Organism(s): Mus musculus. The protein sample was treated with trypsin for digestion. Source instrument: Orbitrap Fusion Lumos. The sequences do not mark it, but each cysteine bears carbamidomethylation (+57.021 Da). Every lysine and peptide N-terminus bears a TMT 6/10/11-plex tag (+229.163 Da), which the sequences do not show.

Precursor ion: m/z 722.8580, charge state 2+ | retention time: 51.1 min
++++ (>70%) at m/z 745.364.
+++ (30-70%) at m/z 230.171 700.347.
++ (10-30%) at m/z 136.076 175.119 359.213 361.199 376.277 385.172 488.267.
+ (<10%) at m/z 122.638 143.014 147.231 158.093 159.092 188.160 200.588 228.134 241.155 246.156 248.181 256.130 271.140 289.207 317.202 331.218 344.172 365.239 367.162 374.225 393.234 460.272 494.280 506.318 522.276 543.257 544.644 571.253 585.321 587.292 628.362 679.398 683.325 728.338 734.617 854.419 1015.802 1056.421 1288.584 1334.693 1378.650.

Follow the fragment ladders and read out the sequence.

The precursor at m/z 722.8580, charge 2+, has a neutral mass of 1443.701 Da.

y series, C-terminal end first, starting from the mass of water plus a proton (19.018):
y1 175.119: +156.101 = R
y2 361.199: +186.080 = W
y(n) 745.364: +384.165 = a gap, left open
Last y ion to whole peptide (MH+): 699.34 = a gap, left open

b ions: N-terminus first, starting mass one proton (1.007):
b1 317.202: +316.195 = S with the terminal +229.16
b2 374.225: +57.023 = G
b3 488.267: +114.042 = N
b4 585.321: +97.054 = P
b5 700.347: +115.026 = D
b7 854.419: +154.072 = a gap, perhaps G + P

Joining the ladders at b 854.419 and y 361.199: 230.10 = a gap, perhaps E + T, or M + V

Partial sequence: SGNPD<154.072><230.10>WR.

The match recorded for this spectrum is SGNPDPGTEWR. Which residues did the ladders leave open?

PG accounts for the 154.072 gap (calc. 154.074).
TE accounts for the 230.10 gap (calc. 230.090).
Calculated mass 1443.695 Da; observed 1443.701 Da.

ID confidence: 99%
Peak annotations: y(1)-NH3 = 158.093, Imm-W = 159.092, y(1) = 175.119, tag ion = 230.171, internal PGT = 256.130, a(1) = 289.207, b(1) = 317.202, y(2)-NH3 = 344.172, y(2) = 361.199, internal PDPG = 367.162, b(2) = 374.225, internal PGTE = 385.172, a(3) = 460.272, b(3) = 488.267, internal PGTEW = 571.253, b(4) = 585.321, b(5)-NH3 = 683.325, b(5) = 700.347, y(6)-NH3 = 728.338, y(6) = 745.364, b(7) = 854.419